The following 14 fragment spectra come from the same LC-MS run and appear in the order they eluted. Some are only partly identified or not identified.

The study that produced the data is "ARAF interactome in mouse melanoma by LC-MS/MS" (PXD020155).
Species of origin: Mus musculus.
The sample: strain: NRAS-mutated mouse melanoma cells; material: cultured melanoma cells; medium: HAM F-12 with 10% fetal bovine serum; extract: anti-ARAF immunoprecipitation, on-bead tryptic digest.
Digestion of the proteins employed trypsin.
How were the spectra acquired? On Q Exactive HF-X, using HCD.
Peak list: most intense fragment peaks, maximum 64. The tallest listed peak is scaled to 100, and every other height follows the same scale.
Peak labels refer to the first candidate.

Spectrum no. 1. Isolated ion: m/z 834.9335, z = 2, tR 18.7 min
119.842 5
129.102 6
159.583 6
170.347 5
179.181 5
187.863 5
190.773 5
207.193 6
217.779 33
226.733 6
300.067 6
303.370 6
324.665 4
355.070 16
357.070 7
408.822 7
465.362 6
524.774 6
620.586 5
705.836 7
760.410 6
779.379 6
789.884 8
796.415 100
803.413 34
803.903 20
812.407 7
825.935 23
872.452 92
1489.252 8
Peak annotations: no assignments
Rank 1: unknown

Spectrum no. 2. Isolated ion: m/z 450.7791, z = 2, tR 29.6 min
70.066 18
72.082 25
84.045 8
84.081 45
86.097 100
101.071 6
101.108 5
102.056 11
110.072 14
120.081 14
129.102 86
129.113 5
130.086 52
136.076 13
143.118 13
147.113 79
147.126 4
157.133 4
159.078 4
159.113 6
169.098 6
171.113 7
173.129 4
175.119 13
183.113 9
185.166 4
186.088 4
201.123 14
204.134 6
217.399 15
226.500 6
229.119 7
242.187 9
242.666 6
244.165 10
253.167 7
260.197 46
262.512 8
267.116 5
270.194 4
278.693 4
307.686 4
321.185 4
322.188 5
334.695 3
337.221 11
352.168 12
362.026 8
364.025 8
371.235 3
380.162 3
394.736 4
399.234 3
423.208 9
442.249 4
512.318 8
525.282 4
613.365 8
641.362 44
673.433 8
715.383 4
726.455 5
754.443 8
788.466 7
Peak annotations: 147.113 (y_1 +K); 260.197 (y_2 +I); 242.187 (b_2 +KL); 641.362 (b_6); 321.185 (b_6++); 754.443 (b_7 +I); 129.102 (y_1-H2O); 130.086 (y_1-NH3); 101.108 (a_1); 613.365 (a_6); 726.455 (a_7); 84.045 (immonium E-H2O); 84.081 (immonium K-NH3); 86.097 (immonium L/I); 101.071 (immonium Q); 102.056 (immonium E)
Rank 1: KLEAQAIK
Reliability: 30%
Alternative assignments: LREIELK, probability 30%; something unlisted, probability 40%

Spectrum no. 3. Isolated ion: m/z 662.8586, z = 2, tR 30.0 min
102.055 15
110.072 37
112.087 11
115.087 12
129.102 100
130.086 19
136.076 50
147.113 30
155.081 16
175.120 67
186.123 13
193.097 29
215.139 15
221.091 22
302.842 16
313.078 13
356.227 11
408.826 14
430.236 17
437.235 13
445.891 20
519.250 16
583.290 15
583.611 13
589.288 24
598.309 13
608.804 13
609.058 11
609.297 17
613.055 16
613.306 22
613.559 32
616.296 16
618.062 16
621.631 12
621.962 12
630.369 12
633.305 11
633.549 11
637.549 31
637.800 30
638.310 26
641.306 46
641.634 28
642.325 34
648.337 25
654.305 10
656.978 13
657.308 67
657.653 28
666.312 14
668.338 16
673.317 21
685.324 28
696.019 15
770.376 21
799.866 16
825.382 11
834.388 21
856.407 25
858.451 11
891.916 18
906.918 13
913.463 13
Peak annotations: no assignments
Rank 1: no reliable match

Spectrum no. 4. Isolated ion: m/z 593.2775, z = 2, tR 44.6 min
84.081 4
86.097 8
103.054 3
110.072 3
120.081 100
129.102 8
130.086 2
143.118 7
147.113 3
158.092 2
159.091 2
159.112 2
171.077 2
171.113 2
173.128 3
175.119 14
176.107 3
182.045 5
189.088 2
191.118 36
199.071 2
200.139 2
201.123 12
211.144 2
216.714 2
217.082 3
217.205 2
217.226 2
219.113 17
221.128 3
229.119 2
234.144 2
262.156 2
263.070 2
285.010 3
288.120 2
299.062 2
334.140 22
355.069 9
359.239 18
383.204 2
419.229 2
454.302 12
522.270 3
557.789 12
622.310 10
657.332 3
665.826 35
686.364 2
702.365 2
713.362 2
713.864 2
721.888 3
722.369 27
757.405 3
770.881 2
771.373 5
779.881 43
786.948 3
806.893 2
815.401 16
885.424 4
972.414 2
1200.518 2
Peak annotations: 175.119 (y_1 +R); 262.156 (y_2 +S); 686.364 (y_6); 757.405 (y_7 +A); 158.092 (y_1-NH3)
Rank 1: SDPEAPAQQSR
Reliability: 25%
Alternative assignments: something unlisted, probability 75%

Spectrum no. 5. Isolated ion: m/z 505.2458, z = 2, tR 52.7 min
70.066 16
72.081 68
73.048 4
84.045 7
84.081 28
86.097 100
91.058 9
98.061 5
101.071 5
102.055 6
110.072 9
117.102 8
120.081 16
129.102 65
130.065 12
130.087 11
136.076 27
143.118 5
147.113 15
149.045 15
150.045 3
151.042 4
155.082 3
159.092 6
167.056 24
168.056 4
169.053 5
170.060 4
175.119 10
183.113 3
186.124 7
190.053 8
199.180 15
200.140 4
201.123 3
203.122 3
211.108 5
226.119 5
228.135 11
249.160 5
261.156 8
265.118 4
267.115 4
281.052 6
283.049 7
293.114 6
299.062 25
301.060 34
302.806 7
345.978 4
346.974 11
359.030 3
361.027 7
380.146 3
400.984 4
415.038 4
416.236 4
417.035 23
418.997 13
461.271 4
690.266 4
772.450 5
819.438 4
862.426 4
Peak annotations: no assignments
Rank 1: not identified

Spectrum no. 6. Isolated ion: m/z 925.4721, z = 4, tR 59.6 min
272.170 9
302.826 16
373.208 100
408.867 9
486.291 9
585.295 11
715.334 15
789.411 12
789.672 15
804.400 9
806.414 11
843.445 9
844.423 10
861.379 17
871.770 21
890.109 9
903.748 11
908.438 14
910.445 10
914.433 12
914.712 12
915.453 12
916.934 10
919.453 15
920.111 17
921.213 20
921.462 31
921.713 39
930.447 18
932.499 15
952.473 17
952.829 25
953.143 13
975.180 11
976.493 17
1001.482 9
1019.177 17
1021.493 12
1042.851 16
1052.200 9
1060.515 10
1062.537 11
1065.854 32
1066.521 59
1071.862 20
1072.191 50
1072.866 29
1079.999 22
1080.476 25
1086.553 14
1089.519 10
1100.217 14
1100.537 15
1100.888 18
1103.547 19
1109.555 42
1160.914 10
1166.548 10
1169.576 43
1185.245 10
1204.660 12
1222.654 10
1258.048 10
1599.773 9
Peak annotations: 373.208 (y_3 +PEK); 486.291 (y_4 +L); 1086.553 (y_10); 975.180 (y_25+++); 715.334 (b_12++); 871.770 (b_22+++); 952.473 (b_24+++ +LE); 1019.177 (b_26+++ +AE); 1042.851 (b_27+++ +A); 1071.862 (b_28+++ +S); 1109.555 (b_29+++ +L); 921.213 (precursor-NH3++++); 921.462 (precursor-NH3++++ isotope); 921.713 (precursor-NH3++++ 2nd isotope); 1072.191 (b_28+++ isotope)
Rank 1: AMEVDTEERPRDLVRKPYVVNDLEAEASLPEK
Reliability: 30%
Alternative assignments: something unlisted, probability 70%

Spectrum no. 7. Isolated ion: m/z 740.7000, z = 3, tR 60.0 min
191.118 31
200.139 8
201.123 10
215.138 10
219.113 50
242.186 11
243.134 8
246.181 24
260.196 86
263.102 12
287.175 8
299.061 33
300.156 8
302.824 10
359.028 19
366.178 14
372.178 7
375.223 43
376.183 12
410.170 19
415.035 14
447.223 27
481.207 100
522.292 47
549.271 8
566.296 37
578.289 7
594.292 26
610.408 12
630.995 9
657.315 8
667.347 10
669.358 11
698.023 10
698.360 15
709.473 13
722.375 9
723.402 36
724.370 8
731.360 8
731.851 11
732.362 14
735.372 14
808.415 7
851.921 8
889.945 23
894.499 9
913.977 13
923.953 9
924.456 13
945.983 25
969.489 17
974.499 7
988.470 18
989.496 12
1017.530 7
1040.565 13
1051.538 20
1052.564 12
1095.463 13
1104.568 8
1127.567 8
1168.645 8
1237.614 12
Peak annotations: 969.489 (y_9); 1127.567 (y_11 +SA); 566.296 (y_5-NH3)
Rank 1: GAYGFPVTTQASAPASMGHLTR
Reliability: 60%
Alternative assignments: something unlisted, probability 40%

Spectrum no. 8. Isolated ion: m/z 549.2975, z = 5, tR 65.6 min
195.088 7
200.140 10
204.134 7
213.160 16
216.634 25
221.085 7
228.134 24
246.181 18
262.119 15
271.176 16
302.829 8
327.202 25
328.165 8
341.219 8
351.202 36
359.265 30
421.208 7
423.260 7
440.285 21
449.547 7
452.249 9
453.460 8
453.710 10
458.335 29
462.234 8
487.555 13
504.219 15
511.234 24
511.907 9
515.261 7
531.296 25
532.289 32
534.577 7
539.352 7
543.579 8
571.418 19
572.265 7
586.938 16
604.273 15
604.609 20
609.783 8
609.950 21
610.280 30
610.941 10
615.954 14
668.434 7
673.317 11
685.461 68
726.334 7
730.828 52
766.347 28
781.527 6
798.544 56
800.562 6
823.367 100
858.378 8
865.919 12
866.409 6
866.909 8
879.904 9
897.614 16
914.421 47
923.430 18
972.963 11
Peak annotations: no assignments
Rank 1: none found

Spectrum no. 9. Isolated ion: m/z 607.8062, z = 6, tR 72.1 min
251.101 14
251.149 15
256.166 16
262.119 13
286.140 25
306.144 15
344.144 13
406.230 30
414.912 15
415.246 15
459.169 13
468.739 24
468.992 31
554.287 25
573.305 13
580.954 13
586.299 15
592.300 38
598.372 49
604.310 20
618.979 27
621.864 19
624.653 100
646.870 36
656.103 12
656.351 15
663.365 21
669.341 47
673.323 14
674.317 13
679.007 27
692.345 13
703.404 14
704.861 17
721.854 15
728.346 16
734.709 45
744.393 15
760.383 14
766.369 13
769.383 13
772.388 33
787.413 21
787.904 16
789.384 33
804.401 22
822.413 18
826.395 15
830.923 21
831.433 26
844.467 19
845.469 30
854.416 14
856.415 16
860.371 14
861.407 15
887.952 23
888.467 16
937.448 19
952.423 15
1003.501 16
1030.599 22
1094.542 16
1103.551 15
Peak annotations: no assignments
Rank 1: no confident match

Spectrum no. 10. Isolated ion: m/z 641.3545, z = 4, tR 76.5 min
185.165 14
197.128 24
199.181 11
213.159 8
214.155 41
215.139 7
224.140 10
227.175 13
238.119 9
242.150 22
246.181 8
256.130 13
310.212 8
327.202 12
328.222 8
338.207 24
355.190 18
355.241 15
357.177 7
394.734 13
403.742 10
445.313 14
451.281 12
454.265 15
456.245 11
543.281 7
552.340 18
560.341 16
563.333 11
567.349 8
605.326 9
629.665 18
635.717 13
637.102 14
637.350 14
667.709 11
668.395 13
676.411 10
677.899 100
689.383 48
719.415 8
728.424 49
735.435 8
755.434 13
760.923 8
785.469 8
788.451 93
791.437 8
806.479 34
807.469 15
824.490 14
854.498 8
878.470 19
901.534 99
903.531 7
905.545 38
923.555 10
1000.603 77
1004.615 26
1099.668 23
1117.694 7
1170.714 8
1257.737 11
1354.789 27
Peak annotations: 563.333 (y_4); 676.411 (y_5 +L); 791.437 (y_6 +D); 878.470 (y_7 +S); 667.709 (y_17+++); 629.665 (b_16+++); 605.326 (b_10-NH3++); 760.923 (b_13-NH3++)
Rank 1: RFEEAARRPLPLTFSDLLQFR
Reliability: 80%
Alternative assignments: something unlisted, probability 20%
Probable co-eluting peptide: QLLLTPSAVVIVEDAKVK, charge 3, m/z 641.72; its peaks: 242.150 (b_2); 246.181 (y_2); 445.313 (y_4); 560.341 (y_5); 689.383 (y_6); 788.451 (y_7); 824.490 (b_8); 901.534 (y_8); 923.555 (b_9); 1000.603 (y_9); 1099.668 (y_10); 1257.737 (y_12); 1354.789 (y_13)

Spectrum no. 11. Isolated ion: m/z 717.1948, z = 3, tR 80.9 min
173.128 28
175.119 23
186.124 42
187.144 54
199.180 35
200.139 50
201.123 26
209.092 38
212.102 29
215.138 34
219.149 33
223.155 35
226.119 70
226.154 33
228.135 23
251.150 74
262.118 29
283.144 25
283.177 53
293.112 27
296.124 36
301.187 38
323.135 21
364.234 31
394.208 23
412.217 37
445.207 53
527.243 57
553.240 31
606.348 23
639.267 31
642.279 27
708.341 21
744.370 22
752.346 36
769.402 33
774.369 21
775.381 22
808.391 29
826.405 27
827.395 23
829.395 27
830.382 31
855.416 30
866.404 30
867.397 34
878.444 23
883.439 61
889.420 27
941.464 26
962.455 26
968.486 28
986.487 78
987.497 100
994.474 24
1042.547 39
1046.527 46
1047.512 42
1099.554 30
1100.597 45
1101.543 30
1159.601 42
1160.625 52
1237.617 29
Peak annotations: no assignments
Rank 1: no confident match

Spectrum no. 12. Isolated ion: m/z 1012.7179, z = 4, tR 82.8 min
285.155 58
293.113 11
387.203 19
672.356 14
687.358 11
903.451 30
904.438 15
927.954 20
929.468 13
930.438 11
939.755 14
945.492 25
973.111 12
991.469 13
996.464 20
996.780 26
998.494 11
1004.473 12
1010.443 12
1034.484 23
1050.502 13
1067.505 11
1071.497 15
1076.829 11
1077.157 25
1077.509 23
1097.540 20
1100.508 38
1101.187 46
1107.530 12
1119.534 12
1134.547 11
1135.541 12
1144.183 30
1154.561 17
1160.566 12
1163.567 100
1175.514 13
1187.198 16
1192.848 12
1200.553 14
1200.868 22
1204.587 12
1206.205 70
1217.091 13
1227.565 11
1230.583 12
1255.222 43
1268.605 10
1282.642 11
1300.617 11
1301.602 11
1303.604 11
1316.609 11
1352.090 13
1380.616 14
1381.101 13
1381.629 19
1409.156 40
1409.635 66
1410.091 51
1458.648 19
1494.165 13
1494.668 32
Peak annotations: no assignments
Rank 1: unknown

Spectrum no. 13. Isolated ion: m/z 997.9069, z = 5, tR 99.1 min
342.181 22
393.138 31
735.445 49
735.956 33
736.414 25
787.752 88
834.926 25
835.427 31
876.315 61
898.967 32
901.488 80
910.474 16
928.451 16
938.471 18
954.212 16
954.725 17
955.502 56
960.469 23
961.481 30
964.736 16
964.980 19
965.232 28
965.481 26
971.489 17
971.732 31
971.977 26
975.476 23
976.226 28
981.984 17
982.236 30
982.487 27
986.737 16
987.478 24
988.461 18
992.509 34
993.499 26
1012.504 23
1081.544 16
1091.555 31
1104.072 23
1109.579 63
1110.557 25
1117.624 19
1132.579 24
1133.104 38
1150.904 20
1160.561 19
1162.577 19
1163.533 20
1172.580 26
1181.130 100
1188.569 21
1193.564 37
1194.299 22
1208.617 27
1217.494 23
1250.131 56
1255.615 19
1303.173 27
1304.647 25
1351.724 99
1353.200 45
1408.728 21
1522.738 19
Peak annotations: no assignments
Rank 1: unassigned

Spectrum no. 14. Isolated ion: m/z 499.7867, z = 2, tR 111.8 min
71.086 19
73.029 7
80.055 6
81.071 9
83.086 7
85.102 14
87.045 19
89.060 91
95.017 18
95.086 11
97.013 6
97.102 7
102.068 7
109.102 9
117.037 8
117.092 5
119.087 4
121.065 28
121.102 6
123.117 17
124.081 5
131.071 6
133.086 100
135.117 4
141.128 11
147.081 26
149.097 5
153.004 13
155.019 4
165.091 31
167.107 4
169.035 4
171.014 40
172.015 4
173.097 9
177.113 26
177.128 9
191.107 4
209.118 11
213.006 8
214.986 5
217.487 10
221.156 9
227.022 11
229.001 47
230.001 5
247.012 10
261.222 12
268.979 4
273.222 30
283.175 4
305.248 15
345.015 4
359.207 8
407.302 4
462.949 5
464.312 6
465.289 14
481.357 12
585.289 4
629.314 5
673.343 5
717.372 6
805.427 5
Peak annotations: no assignments
Rank 1: no peptide assigned